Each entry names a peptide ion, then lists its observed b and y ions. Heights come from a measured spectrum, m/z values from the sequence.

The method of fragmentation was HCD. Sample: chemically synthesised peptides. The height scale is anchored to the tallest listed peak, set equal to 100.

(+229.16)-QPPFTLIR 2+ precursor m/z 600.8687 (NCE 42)
175.119 56 y1
288.203 7 y2
358.229 100 b1
373.732 4 y6^2
401.287 5 y3
422.258 4 y7^2
455.282 7 b2
502.335 6 y4
649.403 5 y5
699.403 9 b4
746.456 15 y6
800.450 14 b5
843.509 55 y7
913.534 4 b6

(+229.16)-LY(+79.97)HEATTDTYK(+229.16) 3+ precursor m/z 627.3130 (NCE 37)
343.254 3 b1
362.175 62 b3^2
376.276 36 y1
426.696 100 b4^2
462.215 43 b5^2
512.739 6 b6^2
539.339 32 y2
563.263 2 b7^2
586.284 8 b2
620.776 10 b8^2
640.387 36 y3
723.343 21 b3
755.414 28 y4
852.385 11 b4
856.461 21 y5
923.423 5 b5
957.509 14 y6
1028.546 6 y7

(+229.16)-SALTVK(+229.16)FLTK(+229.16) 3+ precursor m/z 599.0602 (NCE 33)
317.202 32 b1
376.276 43 y1
388.239 21 b2
477.323 58 y2
501.323 25 b3
529.852 100 b6^2
547.871 50 y5^2
590.407 40 y3
597.405 24 y6^2
602.371 28 b4
603.387 91 b7^2
647.929 42 y7^2
659.929 71 b8^2
701.440 18 b5
704.471 31 y8^2
710.452 22 b9^2
737.476 48 y4
739.989 40 y9^2

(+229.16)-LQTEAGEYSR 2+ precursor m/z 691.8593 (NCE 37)
175.119 80 y1
262.151 12 y2
343.254 80 b1
425.214 60 y3
471.313 56 b2
554.257 4 y4
572.361 23 b3
611.278 15 y5
682.315 68 y6
701.403 65 b4
772.440 34 b5
811.358 19 y7
829.462 47 b6
912.406 39 y8
958.504 100 b7
1040.464 56 y9
1121.568 17 b8

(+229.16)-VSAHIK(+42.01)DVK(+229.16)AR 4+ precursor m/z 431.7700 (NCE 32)
175.119 11 y1
246.156 1 y2
302.211 2 y3^2
312.687 28 b4^2
351.745 38 y4^2
367.571 11 y7^3
369.229 5 b5^2
409.258 17 y5^2
413.257 22 y8^3
416.271 4 b2
436.936 5 y9^3
454.282 8 b6^2
487.308 10 b3
493.641 27 b9^3
494.311 87 y6^2
511.795 15 b7^2
517.320 8 b10^3
550.853 100 y7^2
619.383 11 y8^2
624.367 19 b4
654.901 4 y9^2
737.451 2 b5

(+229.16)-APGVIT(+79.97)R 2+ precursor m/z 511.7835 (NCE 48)
175.119 43 y1
301.207 100 b1
398.260 4 b2
455.282 82 b3
554.350 50 b4
667.434 4 b5